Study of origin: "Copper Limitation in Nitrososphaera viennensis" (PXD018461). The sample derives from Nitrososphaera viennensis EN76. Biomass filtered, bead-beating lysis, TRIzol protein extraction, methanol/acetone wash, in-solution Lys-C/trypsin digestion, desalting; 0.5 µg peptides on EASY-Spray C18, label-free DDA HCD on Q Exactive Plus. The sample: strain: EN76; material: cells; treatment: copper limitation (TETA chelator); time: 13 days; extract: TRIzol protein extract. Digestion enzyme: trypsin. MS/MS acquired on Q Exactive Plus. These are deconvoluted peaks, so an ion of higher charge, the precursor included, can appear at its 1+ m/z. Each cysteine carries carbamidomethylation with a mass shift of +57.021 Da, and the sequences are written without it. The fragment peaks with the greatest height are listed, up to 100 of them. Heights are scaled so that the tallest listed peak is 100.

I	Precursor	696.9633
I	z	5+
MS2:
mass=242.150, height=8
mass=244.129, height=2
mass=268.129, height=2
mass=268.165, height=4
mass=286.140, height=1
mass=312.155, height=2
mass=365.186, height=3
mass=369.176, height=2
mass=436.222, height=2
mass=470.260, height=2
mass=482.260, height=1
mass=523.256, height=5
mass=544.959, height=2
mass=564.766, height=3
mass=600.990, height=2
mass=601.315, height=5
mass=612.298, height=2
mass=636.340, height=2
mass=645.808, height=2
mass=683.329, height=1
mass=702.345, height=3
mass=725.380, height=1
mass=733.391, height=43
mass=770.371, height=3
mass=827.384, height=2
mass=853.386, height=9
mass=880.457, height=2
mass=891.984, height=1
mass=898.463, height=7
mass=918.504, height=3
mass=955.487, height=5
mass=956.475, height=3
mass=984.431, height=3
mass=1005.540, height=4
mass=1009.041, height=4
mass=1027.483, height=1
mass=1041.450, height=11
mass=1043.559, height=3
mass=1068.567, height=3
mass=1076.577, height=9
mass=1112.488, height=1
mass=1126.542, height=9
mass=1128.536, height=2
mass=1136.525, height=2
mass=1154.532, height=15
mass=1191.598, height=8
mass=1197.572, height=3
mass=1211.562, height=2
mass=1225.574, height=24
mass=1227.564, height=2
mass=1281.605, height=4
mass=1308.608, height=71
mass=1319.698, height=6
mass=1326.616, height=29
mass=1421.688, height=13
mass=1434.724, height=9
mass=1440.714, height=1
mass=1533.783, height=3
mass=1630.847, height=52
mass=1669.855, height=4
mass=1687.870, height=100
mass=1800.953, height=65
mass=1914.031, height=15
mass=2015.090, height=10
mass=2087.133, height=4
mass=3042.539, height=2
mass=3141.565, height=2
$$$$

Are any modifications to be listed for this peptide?
No modification to report.

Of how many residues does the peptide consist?
35 amino acid residues.

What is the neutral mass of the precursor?
By the relation M = (m/z − 1.00728) × 5, M is 3479.780 Da.

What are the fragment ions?
365.186  y3 +SMK
436.222  y4 +A
523.256  y5 +S
636.340  y6 +L
733.391  y7 +P
918.504  y9 +GK
1005.540  y10 +S
1076.577  y11 +A
1191.598  y12 +D
1319.698  y13 +K
1434.724  y14 +D
1533.783  y15 +V
1630.847  y16 +P
1687.870  y17 +G
1800.953  y18 +I
600.990  y18^3
1914.031  y19 +I
2015.090  y20 +T
1043.559  y21^2 +A
880.457  y26^3
242.150  b3 +AGI
1225.574  b12
1669.855  y17-H2O
891.984  y18-H2O^2
1197.572  a12
244.129  internal-DK
268.129  internal-PTS-H2O
268.165  internal-GIP
286.140  internal-PTS
312.155  internal-PVD
369.176  internal-GPVD
470.260  internal-PTSLA

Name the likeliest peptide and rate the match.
{"AGIPTSLAMHDMGLATIIGPVDKDASGKPLSASMK": "99%"}

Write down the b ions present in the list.
b3 and b12.

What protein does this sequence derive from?
Transcription initiation factor IIB (tfb1, A0A060HC45), residues 63 to 97.